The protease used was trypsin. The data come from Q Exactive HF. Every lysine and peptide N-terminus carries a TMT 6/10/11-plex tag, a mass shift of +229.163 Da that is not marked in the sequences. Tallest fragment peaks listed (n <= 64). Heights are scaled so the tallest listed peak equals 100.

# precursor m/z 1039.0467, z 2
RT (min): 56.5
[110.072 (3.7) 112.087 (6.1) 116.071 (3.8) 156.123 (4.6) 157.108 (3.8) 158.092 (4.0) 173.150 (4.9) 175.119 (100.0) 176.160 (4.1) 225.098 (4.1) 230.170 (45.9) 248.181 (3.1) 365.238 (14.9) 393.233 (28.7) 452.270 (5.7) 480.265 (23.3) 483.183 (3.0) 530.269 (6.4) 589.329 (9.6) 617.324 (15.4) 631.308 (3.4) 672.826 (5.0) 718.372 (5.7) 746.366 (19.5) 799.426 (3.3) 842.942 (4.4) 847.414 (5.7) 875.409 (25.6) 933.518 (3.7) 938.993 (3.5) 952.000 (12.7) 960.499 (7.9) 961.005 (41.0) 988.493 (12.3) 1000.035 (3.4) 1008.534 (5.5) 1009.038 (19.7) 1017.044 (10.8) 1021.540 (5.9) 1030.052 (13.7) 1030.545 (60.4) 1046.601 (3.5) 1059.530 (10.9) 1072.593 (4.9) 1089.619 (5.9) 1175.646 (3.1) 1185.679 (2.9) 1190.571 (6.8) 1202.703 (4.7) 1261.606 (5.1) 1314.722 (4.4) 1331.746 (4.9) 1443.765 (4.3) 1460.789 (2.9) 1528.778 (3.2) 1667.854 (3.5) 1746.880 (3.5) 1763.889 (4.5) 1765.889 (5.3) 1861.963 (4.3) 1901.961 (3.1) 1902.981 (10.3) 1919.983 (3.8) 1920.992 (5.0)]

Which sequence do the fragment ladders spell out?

Precursor neutral mass is 2076.079 Da (m/z 1039.0467, charge state 2+).

y series | from C-terminus | start H2O + H+ (19.018):
y1 175.119: +156.101 = R
y? 1089.619: +914.500 = an unassigned stretch
y? 1202.703: +113.084 = L/I
y? 1331.746: +129.043 = E
y? 1460.789: +129.043 = E
Remaining mass between the last y ion and MH+: 616.30 = an unassigned stretch

b ions, from the N-terminus, starting at a proton (1.007):
b1 393.233: +392.226 = Y with the terminal +229.16
b2 480.265: +87.032 = S
b3 617.324: +137.059 = H
b4 746.366: +129.042 = E
b5 875.409: +129.043 = E
b6 988.493: +113.084 = L/I
b7 1059.530: +71.037 = A
b8 1190.571: +131.041 = M
b9 1261.606: +71.035 = A
b? 1746.880: +485.274 = an unassigned stretch
b? 1902.981: +156.101 = R
Delta (MH+ - H2O - last b): 156.09 = R

Reading, N- to C-terminus: YSHEELAMA<gap 485.274>RR (unresolved stretches are given as masses). Any L could be I.

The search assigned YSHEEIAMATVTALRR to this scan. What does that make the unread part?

TVTAL accounts for the 485.274 gap (calc. 485.285).
Peptide mass: 2076.099 Da (calculated).

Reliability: near certain, 99%
Interpreted peaks:
m/z 110.072: H immonium
m/z 112.087: R-NH3 immonium
m/z 157.108: y1-H2O
m/z 158.092: y1-NH3
m/z 175.119: y1
m/z 225.098: int(SH)
m/z 230.170: cleaved tag
m/z 365.238: a1
m/z 393.233: b1
m/z 452.270: a2
m/z 480.265: b2
m/z 483.183: int(SHEE)
m/z 589.329: a3
m/z 617.324: b3
m/z 631.308: b9^2+
m/z 672.826: b10-H2O^2+
m/z 718.372: a4
m/z 746.366: b4
m/z 799.426: y14^2+
m/z 842.942: y15^2+
m/z 847.414: a5
m/z 875.409: b5
m/z 952.000: b15^2+
m/z 960.499: a6
m/z 988.493: b6
m/z 1030.052: prec-H2O^2+
m/z 1030.545: prec-NH3^2+
m/z 1059.530: b7
m/z 1072.593: y10-NH3
m/z 1089.619: y10
m/z 1185.679: y11-NH3
m/z 1190.571: b8
m/z 1202.703: y11
m/z 1261.606: b9
m/z 1314.722: y12-NH3
m/z 1331.746: y12
m/z 1460.789: y13
m/z 1667.854: y15-NH3
m/z 1746.880: b14
m/z 1902.981: b15